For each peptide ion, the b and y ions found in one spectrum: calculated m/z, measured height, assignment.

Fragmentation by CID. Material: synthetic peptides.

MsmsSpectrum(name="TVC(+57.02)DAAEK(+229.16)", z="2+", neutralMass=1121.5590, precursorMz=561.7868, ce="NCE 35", productMz=[201.123,361.154,376.276,461.729,476.181,505.318,511.263,547.218,576.355,618.255,647.393,747.298,762.419,922.450], i=[40,50,480,999,60,500,30,190,360,160,120,180,170,170], assignment=["b2","b3","y1","y6(2+)","b4","y2","y7(2+)","b5","y3","b6","y4","b7","y5","y6"])

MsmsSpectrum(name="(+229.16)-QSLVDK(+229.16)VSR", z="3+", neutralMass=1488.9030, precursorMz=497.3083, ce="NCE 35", productMz=[175.119,262.151,358.229,359.742,361.219,417.256,445.261,466.790,523.332,558.345,565.353,566.848,614.887,658.403,718.477,772.440], i=[90,20,70,999,270,60,70,30,20,120,220,190,200,380,20,410], assignment=["y1","y2","b1","y4(2+)","y3","y5(2+)","b2","y6(2+)","y7(2+)","b3","b6(2+)","y8(2+)","b7(2+)","b8(2+)","y4","b5"])

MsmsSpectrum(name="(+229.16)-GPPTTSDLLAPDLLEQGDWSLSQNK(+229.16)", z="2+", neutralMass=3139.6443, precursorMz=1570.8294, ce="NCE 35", productMz=[490.319,582.345,618.377,683.393,705.409,770.425,818.493,885.452,905.525,998.536,1091.605,1111.620,1182.657,1206.632,1229.637,1263.653,1279.710,1330.684,1379.211,1391.712,1394.736,1427.737,1507.821,1520.754,1620.905,1633.838,1746.922,1749.947,1861.949,1878.006,1935.027,1959.002], i=[30,40,40,50,160,40,70,899,140,400,689,769,999,60,10,250,20,10,10,170,380,200,150,170,90,120,450,130,50,80,20,919], assignment=["y2","b4","y3","b5","y4","b6","y5","b7","y6","b8","y7","b9","b10","y8","y20(2+)","y9","b11","y22(2+)","y23(2+)","y10","b12","y24(2+)","b13","y11","b14","y12","y13","b15","y14","b16","b17","y15"])

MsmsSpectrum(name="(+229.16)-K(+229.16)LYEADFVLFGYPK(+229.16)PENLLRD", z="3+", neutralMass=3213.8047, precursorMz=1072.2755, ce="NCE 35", productMz=[350.760,432.291,496.813,516.314,532.331,587.428,589.845,607.359,630.357,655.885,663.379,700.512,712.913,737.417,759.400,765.927,769.455,839.462,842.989,856.452,863.576,871.500,896.004,945.538,953.032,992.618,1001.558,1019.072,1112.104,1176.625,1178.682,1180.187,1213.710,1228.714,1258.157,1293.235,1310.763,1314.699,1325.751,1350.256,1406.798,1424.819,1463.340,1473.826,1530.848,1537.903,1677.916,1684.971,1741.993,1791.000,1890.069,1905.056], i=[10,40,90,30,50,100,659,20,130,190,809,50,999,140,20,160,619,240,100,310,70,430,190,70,80,120,10,669,70,30,460,350,40,20,40,100,709,50,110,60,40,130,80,120,589,110,130,50,50,80,20,70], assignment=["b2(2+)","b3(2+)","b4(2+)","y4","b5(2+)","b1","b6(2+)","y8(2+)","y5","y9(2+)","b7(2+)","b2","b8(2+)","y10(2+)","y6","y11(2+)","b9(2+)","y12(2+)","b10(2+)","y7","b3","b11(2+)","y13(2+)","y14(2+)","b12(2+)","b4","b13(2+)","y15(2+)","y17(2+)","y18(2+)","b6","b14(2+)","y8","b15(2+)","y19(2+)","b16(2+)","y9","y20(2+)","b7","b17(2+)","b18(2+)","b8","b19(2+)","y10","y11","b9","y12","b10","b11","y13","y14","b12"])

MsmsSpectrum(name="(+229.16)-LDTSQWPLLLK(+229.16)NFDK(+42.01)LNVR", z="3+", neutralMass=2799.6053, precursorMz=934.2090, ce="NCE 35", productMz=[343.254,388.230,458.281,501.314,524.283,559.329,646.361,671.420,702.912,759.454,774.419,786.447,815.996,872.538,877.534,921.064,960.499,1008.090,1014.104,1047.558,1057.552,1065.604,1078.133,1121.649,1150.656,1170.636,1172.173,1207.198,1229.686,1264.220,1283.720,1313.754,1396.804,1404.816,1517.900,1630.984,1744.068,1841.121], i=[60,20,180,30,10,40,80,649,90,110,250,70,80,60,250,130,240,60,100,160,40,999,30,90,180,140,270,100,190,120,60,170,50,80,50,30,10,50], assignment=["b1","y3","b2","y4","y8(2+)","b3","b4","y5","y9(2+)","y10(2+)","b5","y6","y11(2+)","y12(2+)","b11(2+)","y13(2+)","b6","b13(2+)","y14(2+)","y8","b7","b14(2+)","y15(2+)","y16(2+)","b15(2+)","b8","y17(2+)","b16(2+)","y18(2+)","b17(2+)","b9","b18(2+)","b10","y9","y10","y11","y12","y13"])

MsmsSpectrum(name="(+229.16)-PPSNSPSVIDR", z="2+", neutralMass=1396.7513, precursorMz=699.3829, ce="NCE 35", productMz=[511.308,536.275,589.330,625.351,686.383,712.383,773.415,887.458,896.468,974.490,995.536,1071.543,1108.620,1223.647], i=[95,48,190,238,143,238,143,48,95,95,333,571,143,999], assignment=["b3","y10(2+)","y5","b4","y6","b5","y7","y8","b7","y9","b8","y10","b9","b10"])

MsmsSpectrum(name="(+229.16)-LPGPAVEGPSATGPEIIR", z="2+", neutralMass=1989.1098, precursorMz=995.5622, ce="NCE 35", productMz=[343.254,401.287,440.307,497.328,627.382,665.418,684.404,747.402,764.487,775.912,785.452,824.439,856.489,893.529,943.521,950.551,1040.573,1097.595,1134.636,1205.673,1226.638,1306.720,1325.706,1363.742,1396.743,1493.796,1550.817,1589.837,1647.870,1702.921,1816.005], i=[260,30,20,40,30,50,80,60,80,10,90,549,40,170,20,40,220,659,20,30,400,40,120,20,30,80,50,20,999,10,30], assignment=["b1","y3","b2","b3","y5","b5","y6","y15(2+)","b6","y16(2+)","y7","y17(2+)","y8","b7","y9","b8","y10","y11","b10","b11","y12","b12","y13","b13","y14","y15","y16","b15","y17","b16","b17"])

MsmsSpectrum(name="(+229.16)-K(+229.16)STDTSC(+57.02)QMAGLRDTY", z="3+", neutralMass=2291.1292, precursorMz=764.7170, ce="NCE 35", productMz=[294.218,337.734,388.258,445.771,496.295,527.753,539.811,554.257,587.428,607.768,619.826,651.284,667.341,674.460,683.855,701.808,724.362,749.376,775.508,784.894,795.400,809.845,813.405,853.361,869.947,890.535,926.440,947.998,991.582,1005.511,1054.499,1056.035,1078.615,1214.529,1238.645,1301.561,1366.704,1402.609,1517.636,1705.716], i=[34,34,45,999,236,11,191,112,90,11,191,56,202,303,887,56,359,314,45,180,382,22,236,34,258,67,314,45,101,67,101,67,45,90,22,90,11,325,11,22], assignment=["b1(2+)","b2(2+)","b3(2+)","b4(2+)","b5(2+)","y9(2+)","b6(2+)","y4","b1","y10(2+)","b7(2+)","y11(2+)","y5","b2","b8(2+)","y12(2+)","y6","b9(2+)","b3","b10(2+)","y7","y14(2+)","b11(2+)","y15(2+)","b12(2+)","b4","y8","b13(2+)","b5","b14(2+)","y9","b15(2+)","b6","y10","b7","y11","b8","y12","y13","y15"])

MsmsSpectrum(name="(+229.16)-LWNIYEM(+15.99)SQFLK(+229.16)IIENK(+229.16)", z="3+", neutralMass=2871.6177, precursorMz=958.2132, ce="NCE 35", productMz=[343.254,376.276,490.319,619.361,643.377,732.445,756.461,845.529,913.036,919.524,1014.555,1048.567,1059.089,1071.097,1127.639,1172.653,1192.160,1265.693,1315.871], i=[666,666,333,333,333,666,666,666,999,666,666,333,666,333,333,333,666,999,333], assignment=["b1","y1","y2","y3","b3","y4","b4","y5","y11(2+)","b5","b12(2+)","b6","y13(2+)","b13(2+)","b14(2+)","y15(2+)","b15(2+)","y16(2+)","y7"])

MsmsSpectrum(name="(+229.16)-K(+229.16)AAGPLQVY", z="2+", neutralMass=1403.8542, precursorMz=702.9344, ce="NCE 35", productMz=[393.766,442.292,498.834,562.863,587.428,612.397,619.345,658.465,676.366,729.502,786.524,996.661,1124.719], i=[70,40,90,999,60,420,10,60,10,80,60,80,30], assignment=["b4(2+)","b5(2+)","b6(2+)","b7(2+)","b1","b8(2+)","y5","b2","y6","b3","b4","b6","b7"])

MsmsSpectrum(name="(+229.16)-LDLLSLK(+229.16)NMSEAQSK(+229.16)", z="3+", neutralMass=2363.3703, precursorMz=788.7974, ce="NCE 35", productMz=[343.254,376.276,458.281,621.415,662.403,678.437,684.449,740.913,743.957,771.481,840.971,851.994,878.478,887.513,897.513,951.542,954.055,995.058,1011.569], i=[400,200,599,400,400,200,400,200,400,200,400,599,400,200,200,200,999,599,400], assignment=["b1","y1","b2","b7(2+)","y4","b8(2+)","b4","y9(2+)","b9(2+)","b5","y11(2+)","b11(2+)","y6","b12(2+)","y12(2+)","b13(2+)","y13(2+)","b14(2+)","y14(2+)"])

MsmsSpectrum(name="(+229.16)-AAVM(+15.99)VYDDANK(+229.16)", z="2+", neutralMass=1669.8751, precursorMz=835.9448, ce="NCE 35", productMz=[301.207,372.244,376.276,396.208,471.313,477.740,490.319,527.274,561.356,618.348,676.383,685.845,717.417,791.410,880.480,954.473,995.507,1053.541,1110.534,1181.571,1200.577,1295.614,1299.645,1370.682], i=[70,200,220,10,220,20,100,30,999,140,629,30,150,200,50,380,290,220,440,20,140,60,30,70], assignment=["b1","b2","y1","y5(2+)","b3","y6(2+)","y2","y7(2+)","y3","b4","y4","y10(2+)","b5","y5","b6","y6","b7","y7","b8","b9","y8","b10","y9","y10"])